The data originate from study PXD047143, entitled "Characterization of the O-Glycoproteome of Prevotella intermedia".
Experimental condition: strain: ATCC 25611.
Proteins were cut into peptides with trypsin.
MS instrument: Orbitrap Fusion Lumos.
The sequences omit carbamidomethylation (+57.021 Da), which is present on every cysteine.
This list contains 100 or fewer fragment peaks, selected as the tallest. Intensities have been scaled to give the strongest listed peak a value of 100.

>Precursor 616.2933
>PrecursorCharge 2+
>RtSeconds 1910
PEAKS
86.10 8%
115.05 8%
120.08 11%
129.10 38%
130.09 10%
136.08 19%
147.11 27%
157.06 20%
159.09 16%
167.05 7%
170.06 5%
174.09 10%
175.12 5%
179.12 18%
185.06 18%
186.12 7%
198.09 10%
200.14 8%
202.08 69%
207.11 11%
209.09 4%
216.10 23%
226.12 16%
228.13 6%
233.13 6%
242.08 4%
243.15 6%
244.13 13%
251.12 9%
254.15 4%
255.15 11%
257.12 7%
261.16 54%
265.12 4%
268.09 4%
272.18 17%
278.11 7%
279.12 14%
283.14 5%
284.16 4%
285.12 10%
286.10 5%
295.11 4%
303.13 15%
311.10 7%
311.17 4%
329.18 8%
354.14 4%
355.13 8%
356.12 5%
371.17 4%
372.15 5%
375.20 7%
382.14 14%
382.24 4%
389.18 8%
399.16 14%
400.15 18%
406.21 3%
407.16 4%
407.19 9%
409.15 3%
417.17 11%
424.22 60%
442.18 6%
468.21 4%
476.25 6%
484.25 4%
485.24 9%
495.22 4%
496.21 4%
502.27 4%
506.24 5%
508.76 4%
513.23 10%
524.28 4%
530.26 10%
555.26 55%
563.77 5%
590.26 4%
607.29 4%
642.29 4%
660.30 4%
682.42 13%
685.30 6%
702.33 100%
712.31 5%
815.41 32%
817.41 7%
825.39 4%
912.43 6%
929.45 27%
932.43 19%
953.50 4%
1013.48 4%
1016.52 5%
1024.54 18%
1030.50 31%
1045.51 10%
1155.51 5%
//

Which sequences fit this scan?
SNTNIFMYNK
Certainty: 0.99
Runners-up: none

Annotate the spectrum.
86.10 (imm(L/I)); 120.08 (imm(F)); 129.10 (y(1)-H2O+); 130.09 (y(1)-NH3+); 136.08 (imm(Y)); 147.11 (y(1)+); 174.09 (a(2)+); 185.06 (b(2)-NH3+); 198.09 (NT-H2O internal); 200.14 (NI-CO internal); 202.08 (b(2)+); 216.10 (NT internal); 228.13 (NI internal); 243.15 (y(2)-H2O+); 244.13 (y(2)-NH3+); 251.12 (FM-CO internal); 261.16 (y(2)+); 278.11 (YN internal); 279.12 (FM internal); 285.12 (b(3)-H2O+); 286.10 (b(3)-NH3+); 295.11 (MY internal); 303.13 (b(3)+); 311.17 (TNI-H2O internal); 329.18 (TNI internal); 375.20 (NIF internal); 399.16 (b(4)-H2O+); 400.15 (b(4)-NH3+); 406.21 (y(3)-H2O+); 407.19 (y(3)-NH3+); 409.15 (MYN internal); 417.17 (b(4)+); 424.22 (y(3)+); 442.18 (FMY internal); 476.25 (TNIF internal); 506.24 (NIFM internal); 513.23 (b(5)-NH3+); 530.26 (b(5)+); 555.26 (y(4)+); 563.77 (y(9)-H2O++); 607.29 (parent-H2O++); 660.30 (b(6)-NH3+); 685.30 (y(5)-NH3+); 702.33 (y(5)+); 815.41 (y(6)+); 912.43 (y(7)-NH3+); 929.45 (y(7)+); 1013.48 (y(8)-NH3+); 1030.50 (y(8)+)

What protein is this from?
T9SS C-terminal target domain-containing protein (CUB97_06190, A0A2M8M9F7), residues 652 to 661; the same sequence is also encoded elsewhere (other genes: 13).